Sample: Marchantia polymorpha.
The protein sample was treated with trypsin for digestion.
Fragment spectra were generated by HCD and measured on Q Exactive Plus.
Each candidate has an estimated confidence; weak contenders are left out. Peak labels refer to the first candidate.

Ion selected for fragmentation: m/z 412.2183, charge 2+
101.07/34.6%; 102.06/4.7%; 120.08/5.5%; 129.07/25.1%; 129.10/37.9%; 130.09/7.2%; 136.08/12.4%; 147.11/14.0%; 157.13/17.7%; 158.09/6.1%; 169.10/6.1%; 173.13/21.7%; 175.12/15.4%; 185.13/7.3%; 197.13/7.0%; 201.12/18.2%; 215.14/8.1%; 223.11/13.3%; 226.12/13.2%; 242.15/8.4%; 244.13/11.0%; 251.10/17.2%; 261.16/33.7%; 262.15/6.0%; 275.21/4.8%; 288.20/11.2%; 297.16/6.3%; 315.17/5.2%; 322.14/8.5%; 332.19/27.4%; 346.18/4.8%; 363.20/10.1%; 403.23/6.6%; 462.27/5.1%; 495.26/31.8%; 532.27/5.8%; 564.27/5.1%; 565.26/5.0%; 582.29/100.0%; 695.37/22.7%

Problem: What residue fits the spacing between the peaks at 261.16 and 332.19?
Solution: A gap of 71.03 fits alanine (A), residue mass 71.04.

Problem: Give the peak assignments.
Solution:
a2 101.07
b2 129.07
y1-H2O 129.10
y1-NH3 130.09
immonium Y 136.08
y1 147.11
internal AI-CO 157.13
internal IS-CO 173.13
internal AI 185.13
internal IS 201.12
internal SY-CO 223.11
b3 242.15
y2-NH3 244.13
internal SY 251.10
y2 261.16
y3-NH3 315.17
internal SYA 322.14
y3 332.19
y4 495.26
y5-H2O 564.27
y5-NH3 565.26
y5 582.29
y6 695.37

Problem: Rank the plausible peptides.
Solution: GAISYANK (confidence 0.99)

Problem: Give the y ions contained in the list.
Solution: y1, y2, y3, y4, y5 and y6.